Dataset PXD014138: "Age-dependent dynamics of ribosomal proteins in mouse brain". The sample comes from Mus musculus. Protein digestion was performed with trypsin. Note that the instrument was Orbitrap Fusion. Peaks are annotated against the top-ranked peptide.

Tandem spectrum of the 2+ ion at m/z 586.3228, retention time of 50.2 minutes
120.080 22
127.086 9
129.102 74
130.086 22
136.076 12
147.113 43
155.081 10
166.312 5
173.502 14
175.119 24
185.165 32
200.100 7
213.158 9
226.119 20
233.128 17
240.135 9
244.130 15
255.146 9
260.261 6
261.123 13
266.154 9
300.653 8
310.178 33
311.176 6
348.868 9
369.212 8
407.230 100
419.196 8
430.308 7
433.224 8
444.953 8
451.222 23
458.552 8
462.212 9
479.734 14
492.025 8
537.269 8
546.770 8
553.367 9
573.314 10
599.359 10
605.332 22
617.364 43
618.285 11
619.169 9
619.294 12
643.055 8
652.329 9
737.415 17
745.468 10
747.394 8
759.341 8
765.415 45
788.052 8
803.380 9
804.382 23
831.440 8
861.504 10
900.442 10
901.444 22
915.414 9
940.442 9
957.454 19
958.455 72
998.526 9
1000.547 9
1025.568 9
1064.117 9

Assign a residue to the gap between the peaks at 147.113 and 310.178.
The interval measures 163.065 and matches tyrosine (Y), residue mass 163.063.

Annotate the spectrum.
| m/z | ion |
|---|---|
| 147.113 | y1 |
| 310.178 | y2 |
| 407.230 | y3 |
| 617.364 | y5 |
| 745.468 | y6 |
| 652.329 | b6 |
| 765.415 | b7 |
| 129.102 | y1-H2O |
| 130.086 | y1-NH3 |
| 537.269 | b5-H2O |
| 747.394 | b7-H2O |
| 737.415 | a7 |
| 136.076 | immonium Y |

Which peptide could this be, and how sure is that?
(-17.03)-QSLDKPIPYK (confidence 0.99)